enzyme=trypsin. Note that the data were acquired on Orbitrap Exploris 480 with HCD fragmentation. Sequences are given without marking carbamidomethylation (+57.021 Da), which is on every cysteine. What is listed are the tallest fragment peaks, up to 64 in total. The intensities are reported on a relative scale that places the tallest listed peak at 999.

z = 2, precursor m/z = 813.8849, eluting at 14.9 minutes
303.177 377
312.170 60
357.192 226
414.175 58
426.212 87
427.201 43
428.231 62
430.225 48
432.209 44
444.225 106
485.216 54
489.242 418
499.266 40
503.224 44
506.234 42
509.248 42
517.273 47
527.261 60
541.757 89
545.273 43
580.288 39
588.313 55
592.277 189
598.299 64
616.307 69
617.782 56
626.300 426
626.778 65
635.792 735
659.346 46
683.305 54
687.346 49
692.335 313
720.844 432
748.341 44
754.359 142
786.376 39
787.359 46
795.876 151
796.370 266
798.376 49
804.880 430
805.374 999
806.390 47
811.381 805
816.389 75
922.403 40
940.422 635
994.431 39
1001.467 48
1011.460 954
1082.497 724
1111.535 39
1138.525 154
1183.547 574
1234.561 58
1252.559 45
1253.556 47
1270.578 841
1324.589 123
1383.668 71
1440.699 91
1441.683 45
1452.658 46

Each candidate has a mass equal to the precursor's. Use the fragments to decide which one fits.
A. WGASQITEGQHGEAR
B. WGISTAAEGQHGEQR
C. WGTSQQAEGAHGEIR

Option: B; peptide: WGISTAAEGQHGEQR. Per candidate, the matched b and y ions number 8 for A, 27 for B and 6 for C.

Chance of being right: 0.99
Matched peaks: 303.177 (y_2 +QR), 489.242 (y_4 +GE), 626.300 (y_5 +H), 754.359 (y_6 +Q), 811.381 (y_7 +G), 940.422 (y_8 +E), 1011.460 (y_9 +A), 506.234 (y_9 2+), 1082.497 (y_10 +A), 541.757 (y_10 2+), 1183.547 (y_11 +T), 592.277 (y_11 2+), 1270.578 (y_12 +S), 635.792 (y_12 2+), 1383.668 (y_13 +I), 692.335 (y_13 2+), 720.844 (y_14 2+ +G), 357.192 (b_3 +WGI), 444.225 (b_4 +S), 545.273 (b_5 +T), 616.307 (b_6 +A), 687.346 (b_7 +A), 816.389 (b_8 +E), 1001.467 (b_10 +GQ), 1138.525 (b_11 +H), 1324.589 (b_13 +GE), 1452.658 (b_14 +Q), 994.431 (y_9-NH3), 1252.559 (y_12-H2O), 1253.556 (y_12-NH3), 426.212 (b_4-H2O), 527.261 (b_5-H2O), 598.299 (b_6-H2O), 798.376 (b_8-H2O), 517.273 (a_5), 588.313 (a_6), 804.880 (p-H2O 2+), 805.374 (p-NH3 2+)